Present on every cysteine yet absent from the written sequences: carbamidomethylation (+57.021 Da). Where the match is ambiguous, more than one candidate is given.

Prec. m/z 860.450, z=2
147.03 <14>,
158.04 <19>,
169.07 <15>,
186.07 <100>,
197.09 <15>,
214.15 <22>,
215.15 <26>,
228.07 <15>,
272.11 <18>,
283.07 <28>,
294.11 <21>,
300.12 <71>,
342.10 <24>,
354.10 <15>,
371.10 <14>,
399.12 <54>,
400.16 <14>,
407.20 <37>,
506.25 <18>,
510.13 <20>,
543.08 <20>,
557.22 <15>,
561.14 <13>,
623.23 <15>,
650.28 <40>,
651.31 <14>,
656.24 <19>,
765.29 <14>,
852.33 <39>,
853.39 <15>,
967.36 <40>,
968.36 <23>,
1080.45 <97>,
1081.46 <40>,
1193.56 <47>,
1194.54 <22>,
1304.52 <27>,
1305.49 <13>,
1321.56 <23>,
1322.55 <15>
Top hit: NANVQILDSDGSVLFK (near certain, 99%)
Modifications: none | Chemical formula: C75H122N20O26 | Monoisotopic mass: 1718.8839 Da | Intensity explained: 83% | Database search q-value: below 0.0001 | Protein's organism: Trichodesmium erythraeum | Observed mass: 1718.885 Da | Order not shown by the fragments: N1-A2, G11-S12
Assignments:
147.03 <14> [y1],
158.04 <19> [a2],
169.07 <15> [b2-NH3],
186.07 <100> [b2],
197.09 <15> [n/a],
214.15 <22> [n/a],
215.15 <26> [n/a],
228.07 <15> [n/a],
272.11 <18> [a3],
283.07 <28> [b3-NH3],
294.11 <21> [y2],
300.12 <71> [b3],
342.10 <24> [n/a],
354.10 <15> [n/a],
371.10 <14> [a4],
399.12 <54> [b4],
400.16 <14> [b4 iso1],
407.20 <37> [y3],
506.25 <18> [y4],
510.13 <20> [b5-NH3],
543.08 <20> [n/a],
557.22 <15> [n/a],
561.14 <13> [n/a],
623.23 <15> [b6-NH3],
650.28 <40> [y6],
651.31 <14> [y6 iso1],
656.24 <19> [n/a],
765.29 <14> [y7],
852.33 <39> [y8],
853.39 <15> [y8 iso1],
967.36 <40> [y9],
968.36 <23> [y9 iso1],
1080.45 <97> [y10],
1081.46 <40> [y10 iso1],
1193.56 <47> [y11],
1194.54 <22> [y11 iso1],
1304.52 <27> [y12-NH3],
1305.49 <13> [y12-NH3 iso1],
1321.56 <23> [y12],
1322.55 <15> [y12 iso1]

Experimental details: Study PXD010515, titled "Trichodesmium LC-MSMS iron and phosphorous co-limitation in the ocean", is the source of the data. Species: Trichodesmium erythraeum IMS101. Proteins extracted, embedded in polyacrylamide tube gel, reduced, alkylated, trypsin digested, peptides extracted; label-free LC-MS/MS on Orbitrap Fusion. Conditions of this sample: strain: IMS101. Proteolytic enzyme: trypsin. Spectra were acquired on Orbitrap Fusion. Expect fragment mass errors of up to 0.5 m/z.